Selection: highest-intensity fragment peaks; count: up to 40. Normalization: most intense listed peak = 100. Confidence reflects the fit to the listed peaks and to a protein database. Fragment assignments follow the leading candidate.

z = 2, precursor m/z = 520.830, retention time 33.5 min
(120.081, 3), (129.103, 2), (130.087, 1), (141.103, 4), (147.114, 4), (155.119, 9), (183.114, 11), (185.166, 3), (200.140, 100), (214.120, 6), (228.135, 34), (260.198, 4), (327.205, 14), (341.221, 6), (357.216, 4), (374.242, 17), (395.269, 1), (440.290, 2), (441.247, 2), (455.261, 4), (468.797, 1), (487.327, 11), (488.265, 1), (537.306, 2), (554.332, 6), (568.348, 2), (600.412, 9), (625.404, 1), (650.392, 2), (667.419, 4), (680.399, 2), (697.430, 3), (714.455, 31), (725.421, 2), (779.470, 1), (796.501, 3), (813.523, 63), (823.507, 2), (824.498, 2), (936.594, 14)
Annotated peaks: y1 +K at 147.114, y2 +L at 260.198, y3 +N at 374.242, y4 +I at 487.327, y5 +L at 600.412, y6 +N at 714.455, y7 +V at 813.523, b2 +NI at 228.135, b3 +V at 327.205, b4 +N at 441.247, b5 +L at 554.332, b6 +I at 667.419, y1-H2O at 129.103, y1-NH3 at 130.087, y3-NH3 at 357.216, y6-NH3 at 697.430, y7-NH3 at 796.501, b5-NH3 at 537.306, b6-NH3 at 650.392, a2 at 200.140, internal-VN at 214.120, internal-NLI at 341.221, internal-IVNL at 440.290, internal-NLIN at 455.261
Leading candidate: NIVNLINLK
Chance of being right: 0.99
Modifications: none
Molecular formula: C47H85N13O13
Explained intensity: 85%
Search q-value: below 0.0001
From protein: Acetylglutamate kinase (argB, A0A4P6HKF0)
Observed mass: 1039.645 Da
Order taken from the database: N1-I2

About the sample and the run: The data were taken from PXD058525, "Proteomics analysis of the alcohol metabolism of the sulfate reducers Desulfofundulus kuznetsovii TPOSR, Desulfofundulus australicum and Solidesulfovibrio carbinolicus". Sample conditions: material: cells; genotype: wild type; treatment: electron donor: methanol; dose: 20 mM; medium: sulfate basal medium with cobalt and vitamin B12; time: mid-exponential phase. Proteins were subjected to digestion with trypsin. Measured on Orbitrap Exploris 480 (HCD).